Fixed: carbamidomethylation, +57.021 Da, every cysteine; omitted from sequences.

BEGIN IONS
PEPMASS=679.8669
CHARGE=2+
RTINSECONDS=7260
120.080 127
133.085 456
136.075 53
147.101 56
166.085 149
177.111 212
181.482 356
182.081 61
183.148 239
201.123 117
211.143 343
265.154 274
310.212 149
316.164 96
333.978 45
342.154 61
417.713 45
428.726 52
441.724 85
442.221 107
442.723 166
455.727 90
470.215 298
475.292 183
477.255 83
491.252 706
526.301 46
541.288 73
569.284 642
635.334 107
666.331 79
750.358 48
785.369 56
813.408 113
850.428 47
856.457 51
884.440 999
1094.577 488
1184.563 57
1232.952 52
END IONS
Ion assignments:
y1	166.085
y2	265.154
y4	475.292
b3	342.154
b4	470.215
b5	569.284
b6	666.331
b7	813.408
b8	884.440
b8++	442.723
b9++	491.252
b10	1094.577
a4	442.221
a5	541.288
PI-CO internal	183.148
PI internal	211.143
PIV internal	310.212
PFA internal	316.164
PFAPI internal	526.301
F immonium	120.080
Leading candidate: GFHQVPFAPIVF - near certain, 99%
Formula: C69H95N15O14
Calculated mass: 1357.7183 Da
Precursor mass error: +0.7 ppm
Share of listed intensity explained: 71%
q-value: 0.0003
Observed mass: 1357.719 Da
Specificity: one end was not made by the enzyme
Order not fixed by the main ion series: G1-H3

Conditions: Sampled organism(s): Homo sapiens. Recorded for this sample: strain: HEK293T; material: cells; genotype: overexpression of FLAG-tagged LARS; extract: anti-FLAG affinity purification, in-gel digest of LARS band. Digested with trypsin. MS/MS acquired on Orbitrap Eclipse.